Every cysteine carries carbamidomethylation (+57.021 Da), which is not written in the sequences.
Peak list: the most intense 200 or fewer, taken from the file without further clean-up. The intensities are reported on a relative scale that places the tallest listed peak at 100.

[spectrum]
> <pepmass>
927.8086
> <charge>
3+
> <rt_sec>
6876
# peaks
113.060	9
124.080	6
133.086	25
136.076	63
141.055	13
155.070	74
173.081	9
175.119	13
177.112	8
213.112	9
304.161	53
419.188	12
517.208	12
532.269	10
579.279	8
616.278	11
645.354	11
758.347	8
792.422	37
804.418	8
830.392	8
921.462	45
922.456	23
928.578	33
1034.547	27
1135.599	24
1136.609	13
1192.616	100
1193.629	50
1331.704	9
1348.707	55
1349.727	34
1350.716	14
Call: AMGDAAVAAAASIGYIGVGTIEFLLDER (prob. 99%)
Modified residues: none; Chemical formula: C123H197N31O40S; Matched intensity: 66%; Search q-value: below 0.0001; Species: Solanum lycopersicum; Neutral mass: 2780.404 Da
Labelled peaks:
175.119  y(1) +R
304.161  y(2) +E
419.188  y(3) +D
532.269  y(4) +L
645.354  y(5) +L
792.422  y(6) +F
921.462  y(7) +E
1034.547  y(8) +I
1135.599  y(9) +T
1192.616  y(10) +G
1348.707  y(12) +GV
517.208  b(6)
616.278  b(7) +V
758.347  b(9) +AA
804.418  y(14)-NH3 2+
136.076  imm. Y
1136.609  y(9) isotope
1193.629  y(10) isotope

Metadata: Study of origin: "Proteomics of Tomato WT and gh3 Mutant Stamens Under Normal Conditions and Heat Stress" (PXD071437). The biological source of the sample is Solanum lycopersicum. Sample conditions: strain: Micro-Tom; material: stamens from 10 mm floral buds. Proteolysis was carried out with trypsin. Acquisition was done on Q Exactive.